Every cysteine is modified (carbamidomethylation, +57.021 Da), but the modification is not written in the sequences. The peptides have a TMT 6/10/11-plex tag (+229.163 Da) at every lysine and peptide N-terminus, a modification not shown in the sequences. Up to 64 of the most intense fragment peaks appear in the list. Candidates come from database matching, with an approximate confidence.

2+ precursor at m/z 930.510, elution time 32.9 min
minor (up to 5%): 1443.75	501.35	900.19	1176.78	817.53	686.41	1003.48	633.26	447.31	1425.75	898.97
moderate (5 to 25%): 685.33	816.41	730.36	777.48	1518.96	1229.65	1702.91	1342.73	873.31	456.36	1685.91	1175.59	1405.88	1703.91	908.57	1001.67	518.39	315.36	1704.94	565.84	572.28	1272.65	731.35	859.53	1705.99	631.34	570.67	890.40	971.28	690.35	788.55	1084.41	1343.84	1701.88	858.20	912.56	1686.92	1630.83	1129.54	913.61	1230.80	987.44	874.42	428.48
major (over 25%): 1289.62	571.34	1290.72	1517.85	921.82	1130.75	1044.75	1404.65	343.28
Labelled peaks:
m/z 518.39: y4
m/z 631.34: y5 +I
m/z 730.36: y6 +V
m/z 859.53: y7 +E
m/z 987.44: y8 +Q
m/z 1044.75: y9 +G
m/z 1175.59: y10 +M
m/z 1289.62: y11 +N
m/z 1404.65: y12 +D
m/z 1517.85: y13 +I
m/z 343.28: b1 +I
m/z 456.36: b2 +I
m/z 571.34: b3 +D
m/z 685.33: b4 +N
m/z 816.41: b5 +M
m/z 1001.67: b7 +GQ
m/z 1130.75: b8 +E
m/z 1229.65: b9 +V
m/z 1342.73: b10 +I
m/z 1443.75: b11 +T
m/z 1685.91: b13 +LE
m/z 501.35: y4-17
m/z 1272.65: y11-17
m/z 1425.75: b11-18
m/z 315.36: a1
m/z 428.48: a2
m/z 788.55: a5
m/z 921.82: prec-18^2+
m/z 572.28: b3 13C
m/z 686.41: b4 13C
m/z 731.35: y6 13C
m/z 817.53: b5 13C
m/z 1176.78: y10 13C
m/z 1230.80: b9 13C
m/z 1290.72: y11 13C
m/z 1343.84: b10 13C
m/z 1518.96: y13 13C
m/z 1686.92: b13 13C
Sequence: IIDNMGQEVITLER, high, 99%
Mods: only the fixed ones; Theoretical neutral mass: 1859.0025 Da; Share of listed intensity explained: 76%; Protein: Phospholipid scramblase 1 (PLSCR1, O15162); Location: 164-177; Neutral mass: 1859.005 Da; Residues the ladder does not order: L12-E13

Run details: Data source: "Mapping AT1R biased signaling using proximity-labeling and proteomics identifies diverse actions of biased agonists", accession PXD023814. Origin (species): Homo sapiens. Sample conditions: material: cells (streptavidin-enriched proximity-labeled proteins); genotype: doxycycline-inducible AT1R-APEX overexpression; extract: biotin-streptavidin enrichment; method: TMT multiplexed labeling, Orbitrap. The digesting enzyme was trypsin. Frag. method: CID. Fragments were measured at unit resolution, so match them within 0.5 m/z.